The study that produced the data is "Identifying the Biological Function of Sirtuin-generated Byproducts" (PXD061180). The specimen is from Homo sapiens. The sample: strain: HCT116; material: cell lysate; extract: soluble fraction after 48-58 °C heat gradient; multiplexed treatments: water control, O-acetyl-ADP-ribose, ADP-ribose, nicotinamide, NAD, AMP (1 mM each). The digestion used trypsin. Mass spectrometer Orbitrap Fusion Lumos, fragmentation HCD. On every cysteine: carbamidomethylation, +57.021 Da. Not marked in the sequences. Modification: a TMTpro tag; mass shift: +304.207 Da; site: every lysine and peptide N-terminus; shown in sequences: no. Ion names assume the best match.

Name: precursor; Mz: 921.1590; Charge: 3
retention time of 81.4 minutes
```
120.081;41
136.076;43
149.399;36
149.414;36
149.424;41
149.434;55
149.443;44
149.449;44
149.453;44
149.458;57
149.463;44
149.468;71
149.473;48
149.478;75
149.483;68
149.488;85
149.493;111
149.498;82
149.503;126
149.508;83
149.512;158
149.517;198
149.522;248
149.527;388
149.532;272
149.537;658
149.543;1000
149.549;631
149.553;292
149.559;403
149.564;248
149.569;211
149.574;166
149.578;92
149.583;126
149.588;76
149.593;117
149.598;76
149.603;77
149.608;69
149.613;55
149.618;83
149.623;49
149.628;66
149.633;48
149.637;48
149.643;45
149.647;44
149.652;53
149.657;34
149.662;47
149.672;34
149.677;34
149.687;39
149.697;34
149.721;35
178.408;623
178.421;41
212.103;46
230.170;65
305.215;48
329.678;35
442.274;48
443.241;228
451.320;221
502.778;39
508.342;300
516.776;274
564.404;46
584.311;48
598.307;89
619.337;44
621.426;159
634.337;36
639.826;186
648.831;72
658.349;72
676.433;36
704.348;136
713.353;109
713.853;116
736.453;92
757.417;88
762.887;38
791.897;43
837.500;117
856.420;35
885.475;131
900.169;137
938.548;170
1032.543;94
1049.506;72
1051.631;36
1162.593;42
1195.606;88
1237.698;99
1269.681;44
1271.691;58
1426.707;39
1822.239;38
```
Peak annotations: y1 +K (451.320); y2 +G (508.342); y3 +L (621.426); y4 +D (736.453); y5 +T (837.500); y6 +T (938.548); y7 +I (1051.631); y9 +GE (1237.698); b1 +H (442.274); b3 +TD (658.349); b3^2 (329.678); b4 +V (757.417); b5 +Q (885.475); b5^2 (443.241); b6 +F (1032.543); b6^2 (516.776); b7 +Y (1195.606); b7^2 (598.307); b8^2 +T (648.831); b9^2 +E (713.353); b10^2 +V (762.887); b8-H2O^2 (639.826); b9-H2O^2 (704.348); imm. F (120.081); imm. Y (136.076); cleaved tag (305.215); b9^2 iso1 (713.853)
Peptide: HTDVQFYTEVGEITTDLGK (very high, 99%)
Formula: C111[13C]14H195N25[15N]4O40
Precursor error: +3.1 ppm
Bonds covered: 16 of 18
Organism: Homo sapiens
Precursor neutral mass: 2760.455 Da
Order not shown by the fragments: T2-D3, G11-E12